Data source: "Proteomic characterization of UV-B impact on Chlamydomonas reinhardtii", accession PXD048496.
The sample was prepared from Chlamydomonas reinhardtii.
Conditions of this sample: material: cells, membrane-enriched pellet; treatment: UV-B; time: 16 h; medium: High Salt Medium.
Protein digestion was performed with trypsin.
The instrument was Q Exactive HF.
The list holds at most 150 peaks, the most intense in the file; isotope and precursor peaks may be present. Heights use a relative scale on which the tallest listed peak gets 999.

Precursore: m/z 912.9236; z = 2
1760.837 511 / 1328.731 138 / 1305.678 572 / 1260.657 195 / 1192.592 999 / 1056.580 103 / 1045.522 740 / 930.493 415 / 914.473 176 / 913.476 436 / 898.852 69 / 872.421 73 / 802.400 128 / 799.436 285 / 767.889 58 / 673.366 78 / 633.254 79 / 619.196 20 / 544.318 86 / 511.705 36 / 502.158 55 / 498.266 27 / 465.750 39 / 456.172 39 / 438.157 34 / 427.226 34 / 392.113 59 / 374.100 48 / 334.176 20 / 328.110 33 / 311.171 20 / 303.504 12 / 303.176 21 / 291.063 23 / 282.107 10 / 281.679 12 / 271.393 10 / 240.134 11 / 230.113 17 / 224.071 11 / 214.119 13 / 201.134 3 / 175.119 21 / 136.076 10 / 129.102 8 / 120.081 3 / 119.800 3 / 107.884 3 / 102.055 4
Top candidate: (+27.99)-M(+15.99)DTQLFDKEEQLQR
Estimated confidence: strong
Molecular formula: C76H121N21O29S; Theoretical neutral mass: 1823.8360 Da; Explained intensity: 61%; Bonds covered: 11 of 13; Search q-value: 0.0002; Source protein: Sigma 54 modulation/S30EA ribosomal protein C-terminal domain-containing protein (CHLRE_05g237450v5, A0A2K3DSW0); Protein positions: 201-214; Organism: Chlamydomonas reinhardtii; Measured neutral mass: 1823.833 Da
Peak labels: 102.055 is E immonium, 120.081 is F immonium, 175.119 is y1, 230.113 is TQ internal, 291.063 is b2, 303.176 is y2, 328.110 is b3-CH4SO, 374.100 is b3-H2O, 392.113 is b3, 456.172 is b4-CH4SO, 465.750 is y7^2, 502.158 is b4-H2O, 544.318 is y4, 633.254 is b5, 673.366 is y5, 767.889 is y12^2, 802.400 is y6, 930.493 is y7, 1045.522 is y8, 1192.592 is y9, 1305.678 is y10